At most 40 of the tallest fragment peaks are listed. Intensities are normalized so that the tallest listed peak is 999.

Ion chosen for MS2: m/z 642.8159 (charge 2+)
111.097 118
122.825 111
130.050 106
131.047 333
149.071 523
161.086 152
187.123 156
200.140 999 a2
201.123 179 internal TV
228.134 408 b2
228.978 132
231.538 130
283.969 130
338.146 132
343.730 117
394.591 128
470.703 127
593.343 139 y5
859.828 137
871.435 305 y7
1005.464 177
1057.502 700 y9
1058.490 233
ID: NLGEYDTVAFR
P(correct): 90%
PTMs: none; Formula: C57H85N15O19; Intensity explained: 48%; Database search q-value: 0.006; Protein match: NADH dehydrogenase [ubiquinone] 1 alpha subcomplex subunit 11 (LOC112283319, A0A2K1KF23)

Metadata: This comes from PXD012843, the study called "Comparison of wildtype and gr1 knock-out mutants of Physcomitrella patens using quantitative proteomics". The sample material stems from Physcomitrium patens. The sample: material: protonema; treatment: low light; mixed genotypes: wild type background (plastid roGFP2 sensor line) and gr1 knockout. enzyme=trypsin. The instrument in this experiment was Q Exactive; ions were fragmented by HCD.